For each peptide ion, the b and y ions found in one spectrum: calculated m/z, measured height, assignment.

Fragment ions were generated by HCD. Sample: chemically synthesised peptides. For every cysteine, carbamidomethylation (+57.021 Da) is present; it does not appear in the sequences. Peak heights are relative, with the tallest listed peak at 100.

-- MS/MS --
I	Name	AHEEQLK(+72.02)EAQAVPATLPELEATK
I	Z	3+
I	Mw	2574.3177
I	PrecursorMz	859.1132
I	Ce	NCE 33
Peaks
Mz = 147.113 I = 4 ion = y1
Mz = 209.103 I = 8 ion = b2
Mz = 248.160 I = 2 ion = y2
Mz = 319.198 I = 4 ion = y3
Mz = 338.146 I = 7 ion = b3
Mz = 448.240 I = 4 ion = y4
Mz = 454.727 I = 9 ion = b7++
Mz = 467.188 I = 4 ion = b4
Mz = 519.249 I = 16 ion = b8++
Mz = 554.767 I = 9 ion = b9++
Mz = 561.324 I = 5 ion = y5
Mz = 585.324 I = 10 ion = y11++
Mz = 595.247 I = 11 ion = b5
Mz = 618.796 I = 7 ion = b10++
Mz = 634.858 I = 1 ion = y12++
Mz = 654.315 I = 23 ion = b11++
Mz = 708.331 I = 22 ion = b6
Mz = 787.420 I = 58 ion = y7
Mz = 834.446 I = 1 ion = y16++
Mz = 900.504 I = 8 ion = y8
Mz = 908.447 I = 23 ion = b7
Mz = 1001.551 I = 12 ion = y9
Mz = 1037.490 I = 22 ion = b8
Mz = 1072.589 I = 8 ion = y10
Mz = 1108.527 I = 16 ion = b9
Mz = 1169.641 I = 100 ion = y11
Mz = 1236.585 I = 8 ion = b10
Mz = 1268.710 I = 3 ion = y12
Mz = 1307.623 I = 16 ion = b11
Mz = 1406.691 I = 8 ion = b12

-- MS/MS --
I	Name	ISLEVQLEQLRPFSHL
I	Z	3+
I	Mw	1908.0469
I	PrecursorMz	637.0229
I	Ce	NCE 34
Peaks
Mz = 201.123 I = 100 ion = b2
Mz = 269.161 I = 41 ion = y2
Mz = 314.207 I = 8 ion = b3
Mz = 356.193 I = 14 ion = y3
Mz = 443.250 I = 9 ion = b4
Mz = 563.804 I = 12 ion = y9++
Mz = 600.314 I = 34 ion = y5
Mz = 620.346 I = 35 ion = y10++
Mz = 684.375 I = 18 ion = y11++
Mz = 733.909 I = 45 ion = y12++
Mz = 756.415 I = 33 ion = y6
Mz = 798.431 I = 24 ion = y13++
Mz = 854.973 I = 15 ion = y14++
Mz = 869.499 I = 32 ion = y7
Mz = 898.489 I = 20 ion = y15++
Mz = 997.558 I = 53 ion = y8
Mz = 1126.600 I = 78 ion = y9
Mz = 1239.684 I = 84 ion = y10
Mz = 1367.743 I = 36 ion = y11
Mz = 1466.811 I = 13 ion = y12

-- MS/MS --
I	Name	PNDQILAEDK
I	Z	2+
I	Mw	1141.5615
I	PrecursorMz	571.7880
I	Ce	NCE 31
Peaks
Mz = 147.113 I = 100 ion = y1
Mz = 212.103 I = 59 ion = b2
Mz = 262.140 I = 89 ion = y2
Mz = 327.130 I = 38 ion = b3
Mz = 391.182 I = 37 ion = y3
Mz = 455.188 I = 70 ion = b4
Mz = 462.219 I = 71 ion = y4
Mz = 568.273 I = 17 ion = b5
Mz = 575.304 I = 88 ion = y5
Mz = 681.357 I = 15 ion = b6
Mz = 688.388 I = 31 ion = y6
Mz = 816.446 I = 13 ion = y7
Mz = 1045.516 I = 53 ion = y9

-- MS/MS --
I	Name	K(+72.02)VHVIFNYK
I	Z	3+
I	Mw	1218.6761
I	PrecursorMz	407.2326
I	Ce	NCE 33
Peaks
Mz = 147.113 I = 19 ion = y1
Mz = 219.129 I = 3 ion = b3++
Mz = 268.663 I = 1 ion = b4++
Mz = 300.192 I = 9 ion = b2
Mz = 310.176 I = 35 ion = y2
Mz = 424.219 I = 21 ion = y3
Mz = 437.251 I = 100 ion = b3
Mz = 460.753 I = 9 ion = y7++
Mz = 510.287 I = 2 ion = y8++
Mz = 536.319 I = 28 ion = b4
Mz = 571.287 I = 37 ion = y4
Mz = 649.403 I = 13 ion = b5
Mz = 684.372 I = 19 ion = y5
Mz = 783.440 I = 9 ion = y6
Mz = 796.472 I = 4 ion = b6
Mz = 910.515 I = 1 ion = b7
Mz = 920.499 I = 1 ion = y7

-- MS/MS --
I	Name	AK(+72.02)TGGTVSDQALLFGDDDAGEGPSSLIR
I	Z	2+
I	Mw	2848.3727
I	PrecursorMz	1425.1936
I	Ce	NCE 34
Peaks
Mz = 175.119 I = 48 ion = y1
Mz = 272.160 I = 37 ion = b2
Mz = 373.208 I = 22 ion = b3
Mz = 488.319 I = 12 ion = y4
Mz = 672.404 I = 26 ion = y6
Mz = 729.425 I = 98 ion = y7
Mz = 858.468 I = 12 ion = y8
Mz = 915.489 I = 46 ion = y9
Mz = 986.527 I = 93 ion = y10
Mz = 1101.553 I = 37 ion = y11
Mz = 1216.580 I = 49 ion = y12
Mz = 1331.607 I = 17 ion = y13
Mz = 1388.629 I = 100 ion = y14
Mz = 1535.697 I = 81 ion = y15
Mz = 1648.781 I = 57 ion = y16
Mz = 1761.865 I = 22 ion = y17

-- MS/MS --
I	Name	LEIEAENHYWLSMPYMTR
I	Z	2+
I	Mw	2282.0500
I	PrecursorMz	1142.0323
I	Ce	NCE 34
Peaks
Mz = 175.119 I = 43 ion = y1
Mz = 243.134 I = 78 ion = b2
Mz = 276.167 I = 6 ion = y2
Mz = 356.218 I = 17 ion = b3
Mz = 485.261 I = 6 ion = b4
Mz = 667.323 I = 83 ion = y5
Mz = 685.340 I = 5 ion = b6
Mz = 798.364 I = 16 ion = y6
Mz = 799.383 I = 9 ion = b7
Mz = 885.396 I = 57 ion = y7
Mz = 899.906 I = 6 ion = y14++
Mz = 936.442 I = 26 ion = b8
Mz = 998.480 I = 55 ion = y8
Mz = 1099.505 I = 18 ion = b9
Mz = 1184.559 I = 100 ion = y9
Mz = 1285.585 I = 11 ion = b10
Mz = 1347.622 I = 82 ion = y10
Mz = 1484.681 I = 27 ion = y11
Mz = 1485.701 I = 17 ion = b12
Mz = 1598.724 I = 22 ion = y12
Mz = 1727.767 I = 10 ion = y13
Mz = 1798.804 I = 8 ion = y14

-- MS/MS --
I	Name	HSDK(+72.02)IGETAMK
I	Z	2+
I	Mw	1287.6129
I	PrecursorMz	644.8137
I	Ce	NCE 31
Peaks
Mz = 147.113 I = 80 ion = y1
Mz = 225.098 I = 66 ion = b2
Mz = 278.153 I = 26 ion = y2
Mz = 290.144 I = 5 ion = y5++
Mz = 327.166 I = 11 ion = b5++
Mz = 340.125 I = 24 ion = b3
Mz = 349.190 I = 11 ion = y3
Mz = 355.677 I = 4 ion = b6++
Mz = 375.197 I = 6 ion = y7++
Mz = 420.198 I = 7 ion = b7++
Mz = 450.238 I = 22 ion = y4
Mz = 475.255 I = 4 ion = y8++
Mz = 506.241 I = 4 ion = b9++
Mz = 540.241 I = 27 ion = b4
Mz = 636.302 I = 100 ion = y6
Mz = 653.325 I = 26 ion = b5
Mz = 710.347 I = 2 ion = b6
Mz = 749.386 I = 27 ion = y7
Mz = 839.389 I = 11 ion = b7
Mz = 940.437 I = 3 ion = b8
Mz = 949.502 I = 17 ion = y8
Mz = 1011.474 I = 47 ion = b9
Mz = 1064.529 I = 33 ion = y9
Mz = 1142.515 I = 14 ion = b10
Mz = 1151.561 I = 57 ion = y10

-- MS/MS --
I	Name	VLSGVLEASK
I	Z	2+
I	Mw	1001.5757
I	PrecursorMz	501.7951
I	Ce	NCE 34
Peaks
Mz = 147.113 I = 8 ion = y1
Mz = 213.160 I = 25 ion = b2
Mz = 234.145 I = 9 ion = y2
Mz = 300.192 I = 14 ion = b3
Mz = 305.182 I = 20 ion = y3
Mz = 357.213 I = 8 ion = b4
Mz = 434.225 I = 17 ion = y4
Mz = 452.261 I = 2 ion = y9++
Mz = 547.309 I = 20 ion = y5
Mz = 646.377 I = 4 ion = y6
Mz = 703.398 I = 17 ion = y7
Mz = 790.430 I = 100 ion = y8
Mz = 903.515 I = 24 ion = y9

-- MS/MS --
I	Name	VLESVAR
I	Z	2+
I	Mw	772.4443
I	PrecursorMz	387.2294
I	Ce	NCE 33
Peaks
Mz = 175.119 I = 28 ion = y1
Mz = 213.160 I = 14 ion = b2
Mz = 246.156 I = 7 ion = y2
Mz = 342.202 I = 1 ion = b3
Mz = 345.224 I = 6 ion = y3
Mz = 432.257 I = 49 ion = y4
Mz = 561.299 I = 100 ion = y5
Mz = 674.383 I = 37 ion = y6

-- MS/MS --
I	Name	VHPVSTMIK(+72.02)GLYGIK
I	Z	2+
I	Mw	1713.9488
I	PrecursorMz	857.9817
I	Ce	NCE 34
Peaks
Mz = 147.113 I = 17 ion = y1
Mz = 237.135 I = 100 ion = b2
Mz = 260.197 I = 8 ion = y2
Mz = 317.218 I = 7 ion = y3
Mz = 334.187 I = 3 ion = b3
Mz = 480.282 I = 9 ion = y4
Mz = 650.387 I = 24 ion = y6
Mz = 739.918 I = 5 ion = y13++
Mz = 752.376 I = 4 ion = b7
Mz = 808.447 I = 4 ion = y14++
Mz = 850.503 I = 20 ion = y7
Mz = 963.587 I = 7 ion = y8
Mz = 1094.628 I = 7 ion = y9
Mz = 1195.676 I = 8 ion = y10
Mz = 1282.708 I = 32 ion = y11
Mz = 1381.776 I = 5 ion = y12
Mz = 1478.829 I = 83 ion = y13

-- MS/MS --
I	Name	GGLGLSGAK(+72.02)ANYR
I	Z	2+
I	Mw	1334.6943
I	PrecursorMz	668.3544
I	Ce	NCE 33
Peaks
Mz = 115.050 I = 1 ion = b2
Mz = 175.119 I = 6 ion = y1
Mz = 228.134 I = 7 ion = b3
Mz = 285.156 I = 20 ion = b4
Mz = 338.182 I = 4 ion = y2
Mz = 397.711 I = 1 ion = y6++
Mz = 398.240 I = 2 ion = b5
Mz = 426.222 I = 1 ion = y7++
Mz = 452.225 I = 6 ion = y3
Mz = 469.738 I = 3 ion = y8++
Mz = 485.272 I = 1 ion = b6
Mz = 523.262 I = 16 ion = y4
Mz = 526.280 I = 1 ion = y9++
Mz = 611.333 I = 3 ion = y11++
Mz = 613.330 I = 1 ion = b8
Mz = 723.378 I = 15 ion = y5
Mz = 794.416 I = 11 ion = y6
Mz = 851.437 I = 47 ion = y7
Mz = 938.469 I = 100 ion = y8
Mz = 1051.553 I = 12 ion = y9
Mz = 1108.575 I = 20 ion = y10